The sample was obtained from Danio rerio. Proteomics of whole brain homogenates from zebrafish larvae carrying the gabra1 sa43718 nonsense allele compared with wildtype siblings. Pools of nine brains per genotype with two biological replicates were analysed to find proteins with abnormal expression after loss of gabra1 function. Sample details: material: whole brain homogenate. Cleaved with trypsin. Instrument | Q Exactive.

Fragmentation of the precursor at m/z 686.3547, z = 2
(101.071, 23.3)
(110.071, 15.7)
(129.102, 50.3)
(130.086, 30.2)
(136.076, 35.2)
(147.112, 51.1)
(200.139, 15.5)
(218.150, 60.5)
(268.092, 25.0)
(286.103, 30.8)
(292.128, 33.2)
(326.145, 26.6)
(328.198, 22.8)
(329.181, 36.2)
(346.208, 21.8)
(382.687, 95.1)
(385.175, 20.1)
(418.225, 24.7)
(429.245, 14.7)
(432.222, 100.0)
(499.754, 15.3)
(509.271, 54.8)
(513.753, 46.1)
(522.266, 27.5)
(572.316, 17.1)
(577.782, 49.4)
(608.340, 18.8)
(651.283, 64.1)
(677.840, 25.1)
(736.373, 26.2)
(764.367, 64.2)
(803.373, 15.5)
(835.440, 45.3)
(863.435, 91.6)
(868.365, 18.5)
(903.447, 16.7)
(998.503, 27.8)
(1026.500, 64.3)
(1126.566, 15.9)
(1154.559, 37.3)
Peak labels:
mz,ion
147.112,y_1
218.150,y_2
346.208,y_3
509.271,y_4
608.340,y_5
572.316,y_9²⁺
651.283,b_5
326.145,b_5²⁺
764.367,b_6
382.687,b_6²⁺
863.435,b_7
432.222,b_7²⁺
1026.500,b_8
513.753,b_8²⁺
1154.559,b_9
577.782,b_9²⁺
129.102,y_1-H2O
130.086,y_1-NH3
200.139,y_2-H2O
328.198,y_3-H2O
329.181,y_3-NH3
736.373,a_6
835.440,a_7
998.503,a_8
1126.566,a_9
677.840,precursor-NH3²⁺
292.128,internal YQ
101.071,Q immonium
110.071,H immonium
136.076,Y immonium
Sequence: [Acetyl]-ADREHLVYQAK [99%]
Theoretical neutral mass: 1370.6943 Da | Explained intensity: 86% | Measured neutral mass: 1370.695 Da | Order not fixed by the main ion series: A1-D2, R3-H5